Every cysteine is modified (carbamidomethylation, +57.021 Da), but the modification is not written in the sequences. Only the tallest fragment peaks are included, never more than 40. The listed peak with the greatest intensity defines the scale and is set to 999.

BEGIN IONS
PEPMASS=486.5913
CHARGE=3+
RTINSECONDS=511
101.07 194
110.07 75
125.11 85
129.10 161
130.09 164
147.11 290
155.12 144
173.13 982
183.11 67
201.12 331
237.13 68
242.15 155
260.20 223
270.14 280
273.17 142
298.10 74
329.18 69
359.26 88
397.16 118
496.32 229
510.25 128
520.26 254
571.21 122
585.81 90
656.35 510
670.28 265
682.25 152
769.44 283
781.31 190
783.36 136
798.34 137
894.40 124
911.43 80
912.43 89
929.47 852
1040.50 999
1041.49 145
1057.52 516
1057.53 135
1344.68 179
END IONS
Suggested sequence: LSSIQCICHVIK
Probability correct: 0.99
Other contenders: none in contention
Chemical formula: C62H108N18O18S2 | Monoisotopic mass: 1456.7530 Da | Mass error: -0.7 ppm | Matched intensity: 74% | Bond coverage: 11 of 11 | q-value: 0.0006 | Residues the ladder does not order: none
Peak identities:
147.11,y1
260.20,y2
359.26,y3
496.32,y4
656.35,y5
769.44,y6
929.47,y7
1057.53,y8
585.81,y9^2
1344.68,y11
201.12,b2
129.10,y1-18
130.09,y1-17
1040.50,y8-17
183.11,b2-18
270.14,b3-18
173.13,a2
237.13,int HV
242.15,int IQ
298.10,int CH
329.18,int SIQ
397.16,int CHV
510.25,int ICHV
571.21,int CICH
101.07,immonium Q
110.07,immonium H

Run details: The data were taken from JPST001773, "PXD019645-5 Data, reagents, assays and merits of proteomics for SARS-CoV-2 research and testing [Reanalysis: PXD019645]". The protein sample was treated with trypsin for digestion. Source instrument: Orbitrap Fusion Lumos.